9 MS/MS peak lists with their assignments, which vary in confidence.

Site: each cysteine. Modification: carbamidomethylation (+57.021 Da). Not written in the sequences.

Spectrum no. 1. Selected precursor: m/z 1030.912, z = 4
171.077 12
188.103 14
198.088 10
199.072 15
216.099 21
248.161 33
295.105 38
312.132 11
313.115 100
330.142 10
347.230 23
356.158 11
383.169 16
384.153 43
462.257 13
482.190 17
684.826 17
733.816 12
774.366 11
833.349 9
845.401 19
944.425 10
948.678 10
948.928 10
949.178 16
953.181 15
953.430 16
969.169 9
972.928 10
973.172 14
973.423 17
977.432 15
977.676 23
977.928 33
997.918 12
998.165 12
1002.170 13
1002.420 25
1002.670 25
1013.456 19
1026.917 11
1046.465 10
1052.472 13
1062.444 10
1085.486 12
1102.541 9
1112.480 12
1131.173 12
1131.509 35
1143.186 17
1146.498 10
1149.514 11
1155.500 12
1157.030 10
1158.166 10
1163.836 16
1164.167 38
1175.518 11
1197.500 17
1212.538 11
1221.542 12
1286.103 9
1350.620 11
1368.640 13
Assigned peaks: none made
Best match: unidentified

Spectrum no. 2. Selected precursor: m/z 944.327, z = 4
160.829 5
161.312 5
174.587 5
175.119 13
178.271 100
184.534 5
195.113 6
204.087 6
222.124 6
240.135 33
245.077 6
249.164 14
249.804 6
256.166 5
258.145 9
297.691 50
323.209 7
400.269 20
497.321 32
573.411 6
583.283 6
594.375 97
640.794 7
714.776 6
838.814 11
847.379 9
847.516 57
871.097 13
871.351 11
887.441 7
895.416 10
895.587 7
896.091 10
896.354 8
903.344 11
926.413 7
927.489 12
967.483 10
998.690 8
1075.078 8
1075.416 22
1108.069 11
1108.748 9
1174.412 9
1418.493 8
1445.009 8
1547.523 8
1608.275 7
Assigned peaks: none made
Best match: no confident match

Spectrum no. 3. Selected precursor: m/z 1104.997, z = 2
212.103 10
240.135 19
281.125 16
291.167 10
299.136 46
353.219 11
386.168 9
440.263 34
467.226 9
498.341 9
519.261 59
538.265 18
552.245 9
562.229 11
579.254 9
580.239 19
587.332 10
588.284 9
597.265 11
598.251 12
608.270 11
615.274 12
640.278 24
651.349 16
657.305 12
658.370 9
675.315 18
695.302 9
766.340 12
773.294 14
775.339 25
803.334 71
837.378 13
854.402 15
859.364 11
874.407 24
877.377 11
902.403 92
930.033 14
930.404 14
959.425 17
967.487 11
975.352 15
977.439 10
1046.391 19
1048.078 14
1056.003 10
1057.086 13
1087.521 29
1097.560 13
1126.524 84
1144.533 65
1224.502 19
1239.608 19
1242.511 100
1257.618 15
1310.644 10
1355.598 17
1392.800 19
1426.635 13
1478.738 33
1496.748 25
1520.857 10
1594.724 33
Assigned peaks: none made
Best match: unidentified

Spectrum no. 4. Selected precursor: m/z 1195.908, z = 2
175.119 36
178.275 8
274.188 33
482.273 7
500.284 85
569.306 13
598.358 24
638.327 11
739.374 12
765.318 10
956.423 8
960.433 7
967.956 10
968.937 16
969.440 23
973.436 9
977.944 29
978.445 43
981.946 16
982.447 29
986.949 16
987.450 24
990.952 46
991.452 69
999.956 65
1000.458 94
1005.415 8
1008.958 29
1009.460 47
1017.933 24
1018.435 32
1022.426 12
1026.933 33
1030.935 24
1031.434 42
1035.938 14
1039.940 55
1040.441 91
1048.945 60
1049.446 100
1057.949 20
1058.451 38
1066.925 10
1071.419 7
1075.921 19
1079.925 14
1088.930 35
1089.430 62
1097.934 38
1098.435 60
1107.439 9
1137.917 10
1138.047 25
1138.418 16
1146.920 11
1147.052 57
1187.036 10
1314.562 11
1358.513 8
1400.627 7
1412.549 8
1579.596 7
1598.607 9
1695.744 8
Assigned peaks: none made
Best match: none found

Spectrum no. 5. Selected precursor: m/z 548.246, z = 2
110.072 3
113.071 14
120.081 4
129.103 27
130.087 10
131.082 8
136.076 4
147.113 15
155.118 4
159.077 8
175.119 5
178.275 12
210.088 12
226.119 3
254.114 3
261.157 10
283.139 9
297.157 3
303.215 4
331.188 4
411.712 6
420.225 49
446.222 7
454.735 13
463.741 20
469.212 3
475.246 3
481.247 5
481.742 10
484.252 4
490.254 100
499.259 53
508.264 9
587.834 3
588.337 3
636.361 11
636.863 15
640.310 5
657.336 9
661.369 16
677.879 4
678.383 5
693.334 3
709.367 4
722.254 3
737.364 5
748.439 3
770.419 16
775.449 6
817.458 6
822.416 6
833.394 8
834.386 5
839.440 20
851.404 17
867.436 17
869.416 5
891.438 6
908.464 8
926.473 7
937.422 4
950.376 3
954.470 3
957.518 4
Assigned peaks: none made
Best match: unknown

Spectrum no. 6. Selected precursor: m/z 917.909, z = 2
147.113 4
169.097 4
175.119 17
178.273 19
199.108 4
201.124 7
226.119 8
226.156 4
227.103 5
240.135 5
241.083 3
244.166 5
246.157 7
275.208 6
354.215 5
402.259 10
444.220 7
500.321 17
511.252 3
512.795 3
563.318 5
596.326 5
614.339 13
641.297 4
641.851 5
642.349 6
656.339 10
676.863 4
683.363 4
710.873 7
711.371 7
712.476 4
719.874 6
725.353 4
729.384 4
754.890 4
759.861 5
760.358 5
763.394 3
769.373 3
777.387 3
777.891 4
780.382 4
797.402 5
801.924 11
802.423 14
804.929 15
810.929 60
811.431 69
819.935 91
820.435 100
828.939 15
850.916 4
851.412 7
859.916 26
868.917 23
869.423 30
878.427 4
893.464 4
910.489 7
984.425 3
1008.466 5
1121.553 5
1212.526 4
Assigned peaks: {"precursor-98^2 M+1": 869.423, "precursor-98^2": 868.917, "y1": 175.119, "y5": 614.339, "y3": 402.259, "y8-98": 910.489, "y2": 246.157, "b2": 201.124, "y12-98^2 M+1": 642.349, "y12-98^2": 641.851, "y9": 1121.553, "y7-98": 797.402, "y5-18": 596.326, "y8": 1008.466, "y6-98": 683.363, "b8-98": 729.384, "y13-98^2": 725.353}
Best match: LSSS[Phospho]SATLLNS[Phospho]PDRAR
Conf.: likely
Runners-up: LSS[Phospho]SSATLLNS[Phospho]PDRAR - unlikely; LSSSS[Phospho]ATLLNS[Phospho]PDRAR - unlikely; LS[Phospho]SSSATLLNS[Phospho]PDRAR - unlikely

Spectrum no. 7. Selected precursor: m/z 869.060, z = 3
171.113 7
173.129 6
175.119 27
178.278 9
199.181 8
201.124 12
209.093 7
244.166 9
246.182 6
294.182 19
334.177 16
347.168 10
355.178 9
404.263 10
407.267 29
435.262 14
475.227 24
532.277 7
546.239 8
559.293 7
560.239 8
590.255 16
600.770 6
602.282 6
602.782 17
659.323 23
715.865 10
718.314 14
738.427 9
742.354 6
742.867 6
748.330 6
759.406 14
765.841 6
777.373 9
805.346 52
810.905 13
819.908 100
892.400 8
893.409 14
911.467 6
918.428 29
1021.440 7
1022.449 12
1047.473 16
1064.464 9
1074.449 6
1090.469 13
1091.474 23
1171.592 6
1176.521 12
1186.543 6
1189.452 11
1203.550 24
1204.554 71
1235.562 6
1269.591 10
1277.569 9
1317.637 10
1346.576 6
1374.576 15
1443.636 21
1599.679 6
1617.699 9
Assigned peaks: {"y7": 805.346, "y8": 918.428, "y1": 175.119, "y4": 475.227, "y13-18": 1443.636, "y9": 1047.473, "b3": 334.177, "y5": 590.255, "b8-18": 759.406, "y6": 718.314, "y10": 1176.521, "y3": 347.168, "y11": 1277.569, "y15-98": 1617.699, "b6-18": 559.293, "b2": 171.113, "y14-98^2": 765.841, "y12-18": 1346.576}
Best match: GLYATATVISS[Phospho]PSTEELSQDQGDR
Conf.: possible
Runners-up: GLYATATVISSPS[Phospho]TEELSQDQGDR - possible

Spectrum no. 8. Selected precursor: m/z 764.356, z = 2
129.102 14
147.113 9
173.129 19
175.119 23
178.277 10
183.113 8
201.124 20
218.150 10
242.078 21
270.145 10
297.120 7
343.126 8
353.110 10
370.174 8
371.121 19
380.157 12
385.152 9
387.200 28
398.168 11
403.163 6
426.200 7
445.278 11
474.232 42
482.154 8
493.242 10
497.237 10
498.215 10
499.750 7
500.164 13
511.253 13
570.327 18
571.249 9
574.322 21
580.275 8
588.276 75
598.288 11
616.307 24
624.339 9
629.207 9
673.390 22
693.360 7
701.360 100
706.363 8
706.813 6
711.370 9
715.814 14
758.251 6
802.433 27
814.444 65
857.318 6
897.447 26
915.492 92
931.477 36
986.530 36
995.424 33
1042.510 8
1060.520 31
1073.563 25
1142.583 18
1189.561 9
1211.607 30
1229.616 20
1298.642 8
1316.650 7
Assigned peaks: {"y6": 701.360, "y8": 915.492, "y5": 588.276, "y7": 814.444, "y4": 474.232, "y9": 986.530, "y3": 387.200, "y10": 1073.563, "y1": 175.119, "y12-98": 1229.616, "b2": 201.124, "a2": 173.129, "y11-98": 1142.583, "b3-18": 270.145, "y5-17": 571.249, "b2-18": 183.113, "y3-17": 370.174, "y13-98": 1316.650}
Best match: LSSS[Phospho]SATLLNSPDR
Conf.: possible
Runners-up: LSS[Phospho]SSATLLNSPDR - unlikely

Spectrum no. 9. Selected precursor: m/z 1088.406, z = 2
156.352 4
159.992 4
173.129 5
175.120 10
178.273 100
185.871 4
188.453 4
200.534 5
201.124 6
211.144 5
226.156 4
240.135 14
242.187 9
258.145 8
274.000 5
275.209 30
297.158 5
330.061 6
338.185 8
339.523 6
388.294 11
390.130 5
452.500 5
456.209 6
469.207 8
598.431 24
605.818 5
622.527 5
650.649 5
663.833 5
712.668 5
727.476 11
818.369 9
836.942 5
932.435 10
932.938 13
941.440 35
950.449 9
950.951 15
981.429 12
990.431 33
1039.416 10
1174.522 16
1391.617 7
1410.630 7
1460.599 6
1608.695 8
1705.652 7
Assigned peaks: none made
Best match: not identified

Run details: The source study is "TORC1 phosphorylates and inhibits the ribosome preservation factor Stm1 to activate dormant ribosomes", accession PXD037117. The study covers Saccharomyces cerevisiae and Homo sapiens. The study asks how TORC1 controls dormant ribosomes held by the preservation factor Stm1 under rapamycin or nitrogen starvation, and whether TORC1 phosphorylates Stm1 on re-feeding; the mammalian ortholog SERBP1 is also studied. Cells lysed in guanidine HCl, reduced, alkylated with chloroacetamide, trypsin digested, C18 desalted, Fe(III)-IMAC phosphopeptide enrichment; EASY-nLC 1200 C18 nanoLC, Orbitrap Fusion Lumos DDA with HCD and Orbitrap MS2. Acquisition instrument: Orbitrap Fusion Lumos.